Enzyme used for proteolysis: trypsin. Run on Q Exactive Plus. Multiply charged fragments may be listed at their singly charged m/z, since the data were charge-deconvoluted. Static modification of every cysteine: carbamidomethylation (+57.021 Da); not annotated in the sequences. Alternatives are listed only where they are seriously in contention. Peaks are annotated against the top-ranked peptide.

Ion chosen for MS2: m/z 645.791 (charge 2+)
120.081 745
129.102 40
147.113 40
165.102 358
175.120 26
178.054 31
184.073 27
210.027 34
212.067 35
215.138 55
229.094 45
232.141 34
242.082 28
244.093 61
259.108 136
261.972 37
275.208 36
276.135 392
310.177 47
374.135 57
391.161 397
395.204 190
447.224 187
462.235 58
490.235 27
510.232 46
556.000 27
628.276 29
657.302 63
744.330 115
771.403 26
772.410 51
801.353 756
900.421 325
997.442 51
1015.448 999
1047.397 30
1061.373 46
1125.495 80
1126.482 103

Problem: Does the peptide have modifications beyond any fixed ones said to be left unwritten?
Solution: No, none to report.

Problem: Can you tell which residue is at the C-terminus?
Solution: That is arginine (R).

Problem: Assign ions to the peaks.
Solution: y1 = 175.120, y2 = 232.141, y3 = 395.204, y4 = 510.232, y5 = 657.302, y6 = 744.330, y7 = 801.353, y8 = 900.421, y9 = 1015.448, b2 = 276.135, b3 = 391.161, b4 = 490.235, y9-H2O = 997.442, y10-H2O = 1125.495, y10-NH3 = 1126.482, b2-NH3 = 259.108, b3-NH3 = 374.135, a4 = 462.235, int. QD = 244.093, imm(F) = 120.081

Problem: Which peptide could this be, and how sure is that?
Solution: FQDVGSFDYGR, almost certain, 99%

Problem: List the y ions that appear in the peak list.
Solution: y1, y2, y3, y4, y5, y6, y7, y8 and y9.

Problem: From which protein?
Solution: Outer membrane porin C (ompC, Q8XE41), residues 103 to 113.